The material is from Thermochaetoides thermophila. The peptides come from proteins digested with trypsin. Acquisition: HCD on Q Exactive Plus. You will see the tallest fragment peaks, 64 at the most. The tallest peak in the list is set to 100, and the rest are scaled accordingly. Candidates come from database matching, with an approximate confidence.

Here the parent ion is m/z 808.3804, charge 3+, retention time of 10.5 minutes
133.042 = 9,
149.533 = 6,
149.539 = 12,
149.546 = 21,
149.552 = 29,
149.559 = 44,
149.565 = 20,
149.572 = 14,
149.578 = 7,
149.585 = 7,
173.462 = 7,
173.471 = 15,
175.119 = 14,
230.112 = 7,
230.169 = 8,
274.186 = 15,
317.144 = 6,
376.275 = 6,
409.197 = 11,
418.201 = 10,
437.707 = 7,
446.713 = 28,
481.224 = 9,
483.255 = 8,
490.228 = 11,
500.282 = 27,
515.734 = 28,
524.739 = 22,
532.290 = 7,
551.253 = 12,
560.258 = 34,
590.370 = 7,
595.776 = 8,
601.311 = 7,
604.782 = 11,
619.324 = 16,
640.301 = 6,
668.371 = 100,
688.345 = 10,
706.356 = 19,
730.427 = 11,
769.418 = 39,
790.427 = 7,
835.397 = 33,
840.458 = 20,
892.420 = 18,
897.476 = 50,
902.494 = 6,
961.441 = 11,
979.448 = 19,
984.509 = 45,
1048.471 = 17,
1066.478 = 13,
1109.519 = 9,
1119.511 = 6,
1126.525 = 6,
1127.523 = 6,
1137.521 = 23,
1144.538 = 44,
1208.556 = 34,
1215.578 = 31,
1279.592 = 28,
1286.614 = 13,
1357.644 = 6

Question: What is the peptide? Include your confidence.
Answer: [+229.1629]-GTGSSSEGSSAAAC[+57.0215]SGATPAPEVR
Match probability: 0.99

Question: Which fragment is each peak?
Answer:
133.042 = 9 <immonium C(cam)>,
149.533 = 6 <none>,
149.539 = 12 <none>,
149.546 = 21 <none>,
149.552 = 29 <none>,
149.559 = 44 <none>,
149.565 = 20 <none>,
149.572 = 14 <none>,
149.578 = 7 <none>,
149.585 = 7 <none>,
173.462 = 7 <none>,
173.471 = 15 <none>,
175.119 = 14 <y1>,
230.112 = 7 <SAA internal>,
230.169 = 8 <whole tag>,
274.186 = 15 <y2>,
317.144 = 6 <SSAA internal>,
376.275 = 6 <none>,
409.197 = 11 <none>,
418.201 = 10 <none>,
437.707 = 7 <none>,
446.713 = 28 <none>,
481.224 = 9 <none>,
483.255 = 8 <y4-NH3>,
490.228 = 11 <none>,
500.282 = 27 <y4>,
515.734 = 28 <none>,
524.739 = 22 <none>,
532.290 = 7 <b4>,
551.253 = 12 <none>,
560.258 = 34 <none>,
590.370 = 7 <none>,
595.776 = 8 <none>,
601.311 = 7 <b5-H2O>,
604.782 = 11 <none>,
619.324 = 16 <b5>,
640.301 = 6 <none>,
668.371 = 100 <y6>,
688.345 = 10 <b6-H2O>,
706.356 = 19 <b6>,
730.427 = 11 <none>,
769.418 = 39 <y7>,
790.427 = 7 <none>,
835.397 = 33 <b7>,
840.458 = 20 <y8>,
892.420 = 18 <b8>,
897.476 = 50 <y9>,
902.494 = 6 <none>,
961.441 = 11 <b9-H2O>,
979.448 = 19 <b9>,
984.509 = 45 <y10>,
1048.471 = 17 <b10-H2O>,
1066.478 = 13 <b10>,
1109.519 = 9 <a11>,
1119.511 = 6 <b11-H2O>,
1126.525 = 6 <y11-H2O>,
1127.523 = 6 <y11-H2O isotope>,
1137.521 = 23 <b11>,
1144.538 = 44 <y11>,
1208.556 = 34 <b12>,
1215.578 = 31 <y12>,
1279.592 = 28 <b13>,
1286.614 = 13 <y13>,
1357.644 = 6 <y14>

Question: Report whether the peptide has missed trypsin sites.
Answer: No site was missed.

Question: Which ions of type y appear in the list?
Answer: y1, y2, y4, y6, y7, y8, y9, y10, y11, y12, y13 and y14.